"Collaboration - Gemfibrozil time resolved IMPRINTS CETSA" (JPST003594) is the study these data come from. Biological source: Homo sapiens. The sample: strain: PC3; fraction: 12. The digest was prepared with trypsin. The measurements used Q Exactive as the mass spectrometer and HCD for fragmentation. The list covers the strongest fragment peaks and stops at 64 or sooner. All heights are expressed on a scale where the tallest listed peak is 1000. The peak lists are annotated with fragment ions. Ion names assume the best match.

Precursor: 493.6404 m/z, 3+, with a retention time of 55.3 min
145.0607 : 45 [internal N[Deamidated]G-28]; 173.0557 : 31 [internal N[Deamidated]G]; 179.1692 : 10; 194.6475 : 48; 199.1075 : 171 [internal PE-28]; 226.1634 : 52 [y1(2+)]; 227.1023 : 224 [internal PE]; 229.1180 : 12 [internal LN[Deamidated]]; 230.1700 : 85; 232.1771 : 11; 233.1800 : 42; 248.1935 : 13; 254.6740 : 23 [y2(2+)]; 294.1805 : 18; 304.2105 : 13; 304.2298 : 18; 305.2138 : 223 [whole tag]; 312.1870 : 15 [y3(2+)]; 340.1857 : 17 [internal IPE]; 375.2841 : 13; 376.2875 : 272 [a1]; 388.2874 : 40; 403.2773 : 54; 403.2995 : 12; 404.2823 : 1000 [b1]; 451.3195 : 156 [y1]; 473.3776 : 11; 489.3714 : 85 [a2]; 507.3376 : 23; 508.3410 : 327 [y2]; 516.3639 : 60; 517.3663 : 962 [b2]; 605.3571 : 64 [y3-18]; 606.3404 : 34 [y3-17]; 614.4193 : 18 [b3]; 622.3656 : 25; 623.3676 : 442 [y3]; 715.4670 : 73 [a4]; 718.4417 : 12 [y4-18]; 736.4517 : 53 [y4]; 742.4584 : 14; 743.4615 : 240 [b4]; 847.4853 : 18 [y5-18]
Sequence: [TMTpro]-VIPELN[Deamidated]GK[TMTpro]
Est. probability: 99%
PTMs: a TMTpro tag on the N-terminus, deamidation on N6 and a TMTpro tag on K8
Elemental formula: C55[13C]14H117N11[15N]4O19
Theoretical neutral mass: 1477.9001 Da
Precursor error: -0.5 ppm
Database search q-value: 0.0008
From protein: Glyceraldehyde-3-phosphate dehydrogenase (GAPDH, P04406)
Protein positions: 220-227
Taxon: Homo sapiens